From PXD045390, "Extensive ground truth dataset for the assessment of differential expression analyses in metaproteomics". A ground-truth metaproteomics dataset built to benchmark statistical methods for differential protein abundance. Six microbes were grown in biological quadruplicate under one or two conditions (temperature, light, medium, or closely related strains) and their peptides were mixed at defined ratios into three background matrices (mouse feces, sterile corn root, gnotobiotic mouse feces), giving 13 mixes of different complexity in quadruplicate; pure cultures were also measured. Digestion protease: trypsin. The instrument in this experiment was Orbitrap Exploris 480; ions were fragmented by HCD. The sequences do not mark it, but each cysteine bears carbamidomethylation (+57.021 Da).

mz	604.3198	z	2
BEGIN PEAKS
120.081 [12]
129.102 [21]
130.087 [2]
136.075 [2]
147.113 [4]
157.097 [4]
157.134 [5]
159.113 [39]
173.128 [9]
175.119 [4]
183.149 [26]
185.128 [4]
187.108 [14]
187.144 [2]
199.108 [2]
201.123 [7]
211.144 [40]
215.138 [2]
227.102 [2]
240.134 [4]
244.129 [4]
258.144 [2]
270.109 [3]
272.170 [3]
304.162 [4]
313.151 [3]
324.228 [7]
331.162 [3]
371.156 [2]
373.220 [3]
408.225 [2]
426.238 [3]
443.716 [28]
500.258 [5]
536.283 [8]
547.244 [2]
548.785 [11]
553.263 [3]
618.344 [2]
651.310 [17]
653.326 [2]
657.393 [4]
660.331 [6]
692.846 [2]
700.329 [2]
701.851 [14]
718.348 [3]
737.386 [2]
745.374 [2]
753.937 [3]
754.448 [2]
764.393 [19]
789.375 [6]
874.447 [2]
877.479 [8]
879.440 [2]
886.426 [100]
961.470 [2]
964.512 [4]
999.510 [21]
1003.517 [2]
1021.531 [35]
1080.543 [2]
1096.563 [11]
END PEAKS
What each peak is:
- y1 +R, 175.12
- y2 +P, 272.17
- y3 +T, 373.22
- y4 +Y, 536.28
- y5 +D, 651.31
- y6 +I, 764.39
- y7 +L, 877.48
- y8 +S, 964.51
- y9 +G, 1021.53
- b2 +SV, 187.11
- b3 +G, 244.13
- b4 +S, 331.16
- y9-H2O, 1003.52
- b4-H2O, 313.15
- b5-H2O, 426.24
- a2, 159.11
- int. GSL-H2O, 240.13
- int. GSL, 258.14
- imm(Y), 136.08
Likeliest peptide: SVGSLIDYTPR
Certainty: 0.99
Calculated mass: 1206.6245 Da
Error: +0.5 ppm
Explained intensity: 30%
Cleavages seen: 9 of 10
Precursor neutral mass: 1206.625 Da
Residues the ladder does not order: S1-V2